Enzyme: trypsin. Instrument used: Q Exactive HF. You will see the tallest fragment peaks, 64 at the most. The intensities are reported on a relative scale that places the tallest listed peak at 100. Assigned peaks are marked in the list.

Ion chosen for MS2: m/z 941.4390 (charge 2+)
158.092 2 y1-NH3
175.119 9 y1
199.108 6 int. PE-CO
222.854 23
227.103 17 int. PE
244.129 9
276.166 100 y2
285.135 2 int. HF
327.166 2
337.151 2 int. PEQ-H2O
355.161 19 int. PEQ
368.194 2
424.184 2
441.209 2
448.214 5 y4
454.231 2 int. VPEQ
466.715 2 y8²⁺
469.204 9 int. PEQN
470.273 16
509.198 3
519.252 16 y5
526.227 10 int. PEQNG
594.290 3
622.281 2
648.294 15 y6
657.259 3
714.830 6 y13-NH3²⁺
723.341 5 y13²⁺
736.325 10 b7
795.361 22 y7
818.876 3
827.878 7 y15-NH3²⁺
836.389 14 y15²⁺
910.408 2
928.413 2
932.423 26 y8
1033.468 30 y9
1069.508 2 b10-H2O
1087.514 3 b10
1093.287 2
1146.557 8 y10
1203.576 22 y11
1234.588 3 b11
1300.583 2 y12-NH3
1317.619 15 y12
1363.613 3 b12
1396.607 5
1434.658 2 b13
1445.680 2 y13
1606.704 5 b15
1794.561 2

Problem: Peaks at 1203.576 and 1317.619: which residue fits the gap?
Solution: A gap of 114.043 fits asparagine (N), residue mass 114.043.

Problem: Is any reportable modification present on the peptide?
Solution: Yes, this peptide carries cyclisation to pyroglutamate on the N-terminus.

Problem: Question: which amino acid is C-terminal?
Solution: Arginine, symbol R.

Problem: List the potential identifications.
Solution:
#1 [Gln->pyro-Glu]-QVPEQNGLTHFEAGDTR [99%]

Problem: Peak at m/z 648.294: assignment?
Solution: The annotation at m/z 648.294 is y6, which stands for the last 6 residues (EAGDTR), charge 1+.

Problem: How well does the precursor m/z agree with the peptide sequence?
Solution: Taking 941.4399 as the calculated m/z, the error equals -1.0 ppm.

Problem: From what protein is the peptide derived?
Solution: Photosystem I reaction center subunit V, chloroplastic (KK1_014312, A0A151SVR3), residues 97 to 113.